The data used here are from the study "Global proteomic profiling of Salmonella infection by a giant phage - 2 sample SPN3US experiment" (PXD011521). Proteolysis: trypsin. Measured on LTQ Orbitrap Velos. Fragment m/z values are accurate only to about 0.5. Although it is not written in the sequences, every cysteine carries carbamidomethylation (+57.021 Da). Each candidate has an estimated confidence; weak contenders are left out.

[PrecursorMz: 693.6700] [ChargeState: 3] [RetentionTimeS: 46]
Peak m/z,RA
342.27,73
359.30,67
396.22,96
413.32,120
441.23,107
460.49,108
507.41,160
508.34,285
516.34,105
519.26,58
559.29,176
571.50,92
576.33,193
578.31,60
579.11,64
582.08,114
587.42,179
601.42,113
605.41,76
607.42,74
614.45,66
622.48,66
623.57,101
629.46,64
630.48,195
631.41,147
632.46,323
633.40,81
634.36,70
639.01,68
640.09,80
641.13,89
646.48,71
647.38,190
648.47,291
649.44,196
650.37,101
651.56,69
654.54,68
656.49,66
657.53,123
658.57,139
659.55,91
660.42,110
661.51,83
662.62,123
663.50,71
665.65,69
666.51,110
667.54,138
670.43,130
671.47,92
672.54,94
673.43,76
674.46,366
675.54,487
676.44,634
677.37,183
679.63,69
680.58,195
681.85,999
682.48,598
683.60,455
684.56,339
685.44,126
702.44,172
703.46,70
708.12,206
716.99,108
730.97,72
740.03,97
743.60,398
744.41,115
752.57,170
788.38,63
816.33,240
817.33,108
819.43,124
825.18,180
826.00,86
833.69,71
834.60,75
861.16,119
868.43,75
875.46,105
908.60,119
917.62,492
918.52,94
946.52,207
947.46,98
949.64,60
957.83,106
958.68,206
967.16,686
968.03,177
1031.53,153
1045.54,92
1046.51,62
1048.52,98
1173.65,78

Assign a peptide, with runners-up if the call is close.
QGNLYAGDTQNTNTNQLVK
Certainty: very high, 99%
Not ruled out: none

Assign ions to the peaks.
342.27 y3-17 | 359.30 y3 | 396.22 b4-17 | 413.32 b4 | 559.29 b5-17 | 576.33 b5 | 582.08 b11^2 | 601.42 y5 | 629.46 b6-18 | 632.46 b12^2 | 647.38 b6 | 702.44 y6 | 703.46 y6 13C | 716.99 y13^2 | 730.97 b14-18^2 | 740.03 b14^2 | 752.57 y14^2 | 816.33 y7 | 817.33 y7 13C | 819.43 b8 | 861.16 b16^2 | 917.62 y8 or b17^2 | 967.16 b18^2 | 1031.53 y9 | 1048.52 b10

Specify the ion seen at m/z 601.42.
At m/z 601.42 the ion is y5, which denotes the last 5 residues (NQLVK), charge 1+.

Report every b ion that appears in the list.
b4, b5, b6, b8, b10, b11, b12, b14, b16 and b18.

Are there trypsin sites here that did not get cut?
The peptide contains none.

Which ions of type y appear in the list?
y3, y5, y6, y7, y9, y13 and y14.